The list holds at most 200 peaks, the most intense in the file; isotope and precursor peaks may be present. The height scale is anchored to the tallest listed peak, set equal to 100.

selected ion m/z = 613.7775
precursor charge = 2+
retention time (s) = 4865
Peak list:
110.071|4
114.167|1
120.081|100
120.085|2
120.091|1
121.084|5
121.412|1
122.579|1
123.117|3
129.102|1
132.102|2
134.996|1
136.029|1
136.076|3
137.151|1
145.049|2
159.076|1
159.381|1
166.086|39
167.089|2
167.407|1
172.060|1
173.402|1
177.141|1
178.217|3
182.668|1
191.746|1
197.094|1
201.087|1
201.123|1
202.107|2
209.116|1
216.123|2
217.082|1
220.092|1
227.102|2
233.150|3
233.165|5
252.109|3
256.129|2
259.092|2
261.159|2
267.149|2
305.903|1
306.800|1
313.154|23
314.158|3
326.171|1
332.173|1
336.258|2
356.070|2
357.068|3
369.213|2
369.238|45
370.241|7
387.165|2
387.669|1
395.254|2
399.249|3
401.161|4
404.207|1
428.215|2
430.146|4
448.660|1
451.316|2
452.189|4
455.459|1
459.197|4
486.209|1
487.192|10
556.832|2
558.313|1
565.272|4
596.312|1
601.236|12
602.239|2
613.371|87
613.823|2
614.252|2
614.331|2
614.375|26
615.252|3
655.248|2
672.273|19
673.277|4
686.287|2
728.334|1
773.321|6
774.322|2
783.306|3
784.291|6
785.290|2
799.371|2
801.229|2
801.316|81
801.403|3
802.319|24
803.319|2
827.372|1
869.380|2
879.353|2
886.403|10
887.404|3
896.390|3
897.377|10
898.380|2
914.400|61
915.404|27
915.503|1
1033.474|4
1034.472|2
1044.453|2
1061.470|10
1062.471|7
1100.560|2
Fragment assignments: H immonium (110.07) | F immonium (120.08) | F immonium M+1 (121.08) | Y immonium (136.08) | a2 (159.08) | y1 (166.09) | y1 M+1 (167.09) | int. AE (201.09) | int. LF-CO (233.17) | int. HN (252.11) | int. LF (261.16) | y2 (313.15) | y2 M+1 (314.16) | b7(2+) (401.16) | int. NAEL (428.22) | int. HNAE (452.19) | a4 (459.20) | int. AYHN (486.21) | b4 (487.19) | b5 (601.24) | b5 M+1 (602.24) | b6-NH3 (655.25) | b6 (672.27) | b6 M+1 (673.28) | a7 (773.32) | a7 M+1 (774.32) | b7-H2O (783.31) | b7-NH3 (784.29) | b7-NH3 M+1 (785.29) | b7 (801.32) | b7 M+1 (802.32) | b7 M+2 (803.32) | a8 (886.40) | a8 M+1 (887.40) | b8-H2O (896.39) | b8-NH3 (897.38) | b8-NH3 M+1 (898.38) | b8 (914.40) | b8 M+1 (915.40) | a9 (1033.47) | a9 M+1 (1034.47) | b9 (1061.47) | b9 M+1 (1062.47)
Candidate peptides:
1. DAYHNAELFF [0.99]
Mods: none
Calculated mass: 1225.5404 Da
Precursor mass error: +0.0 ppm
Matched intensity: 65%
Bonds covered: 6 of 9
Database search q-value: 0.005
Protein match: Myotubularin (MTM1, Q13496)
Organism: Homo sapiens

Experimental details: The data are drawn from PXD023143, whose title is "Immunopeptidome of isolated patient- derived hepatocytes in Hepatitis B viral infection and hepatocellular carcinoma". Species: Homo sapiens. The sample: extract: HLA-I bound peptides (immunoprecipitation). Prep note: protease digestion skipped. Precursors were fragmented using HCD; instrument: Orbitrap Fusion Lumos.